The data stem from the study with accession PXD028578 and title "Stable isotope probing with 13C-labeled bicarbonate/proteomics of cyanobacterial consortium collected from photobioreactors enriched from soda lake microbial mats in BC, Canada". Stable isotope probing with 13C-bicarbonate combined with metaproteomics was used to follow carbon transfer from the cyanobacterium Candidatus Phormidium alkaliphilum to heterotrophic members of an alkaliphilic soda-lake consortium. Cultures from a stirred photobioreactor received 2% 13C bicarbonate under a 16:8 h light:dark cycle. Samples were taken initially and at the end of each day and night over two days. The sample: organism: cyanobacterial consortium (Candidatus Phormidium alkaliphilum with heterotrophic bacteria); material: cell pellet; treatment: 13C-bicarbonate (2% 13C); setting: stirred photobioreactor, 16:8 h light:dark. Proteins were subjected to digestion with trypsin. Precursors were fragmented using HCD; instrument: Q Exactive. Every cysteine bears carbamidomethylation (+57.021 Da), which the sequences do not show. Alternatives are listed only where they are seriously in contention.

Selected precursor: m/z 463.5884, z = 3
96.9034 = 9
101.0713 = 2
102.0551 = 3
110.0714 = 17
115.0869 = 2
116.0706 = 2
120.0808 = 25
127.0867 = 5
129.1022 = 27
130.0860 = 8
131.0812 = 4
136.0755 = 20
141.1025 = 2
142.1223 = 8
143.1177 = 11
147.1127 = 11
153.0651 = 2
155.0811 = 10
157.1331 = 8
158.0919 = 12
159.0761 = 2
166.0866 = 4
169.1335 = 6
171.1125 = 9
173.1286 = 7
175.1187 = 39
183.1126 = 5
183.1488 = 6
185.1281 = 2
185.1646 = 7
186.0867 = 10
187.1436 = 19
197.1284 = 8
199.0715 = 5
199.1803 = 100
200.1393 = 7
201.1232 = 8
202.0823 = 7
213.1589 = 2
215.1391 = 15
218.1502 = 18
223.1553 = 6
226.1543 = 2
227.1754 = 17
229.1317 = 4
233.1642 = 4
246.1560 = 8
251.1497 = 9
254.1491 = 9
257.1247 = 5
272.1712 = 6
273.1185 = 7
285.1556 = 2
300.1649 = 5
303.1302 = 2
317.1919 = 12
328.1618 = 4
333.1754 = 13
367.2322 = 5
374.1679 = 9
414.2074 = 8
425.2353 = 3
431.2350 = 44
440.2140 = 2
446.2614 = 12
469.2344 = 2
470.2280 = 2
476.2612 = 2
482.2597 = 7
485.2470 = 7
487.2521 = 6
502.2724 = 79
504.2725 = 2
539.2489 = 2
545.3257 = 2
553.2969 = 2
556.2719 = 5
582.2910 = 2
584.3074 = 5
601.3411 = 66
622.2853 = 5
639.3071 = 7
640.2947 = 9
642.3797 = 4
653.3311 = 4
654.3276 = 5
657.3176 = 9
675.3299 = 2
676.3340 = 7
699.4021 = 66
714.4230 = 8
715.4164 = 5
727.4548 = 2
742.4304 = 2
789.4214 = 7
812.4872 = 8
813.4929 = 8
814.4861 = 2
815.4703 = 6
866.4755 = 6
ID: ITSNASTIVANAAR 0.99
Modifications: none
Molecular formula: C57H101N19O21
Calculated mass: 1387.7419 Da
Precursor mass error: +1.0 ppm
Matched intensity: 38%
Bond coverage: 10 of 13
What each peak is: 502.2724: y5 | 601.3411: y6 | 431.2350: y4 | 175.1187: y1 | 187.1436: a2 | 215.1391: b2 | 317.1919: y3 | 158.0919: y1-NH3 | 657.3176: b7-H2O | 374.1679: internal TSNA | 414.2074: y4-NH3 | 714.4230: y7 | 197.1284: b2-H2O | 246.1560: y2 | 485.2470: y5-NH3 | 273.1185: internal SNA | 487.2521: b5 | 815.4703: y8 | 556.2719: b6-H2O | 257.1247: internal ANA | 300.1649: y3-NH3 | 229.1317: y2-NH3 | 328.1618: internal ANAA | 470.2280: b5-NH3 | 675.3299: b7 | 303.1302: internal TSN | 285.1556: internal VAN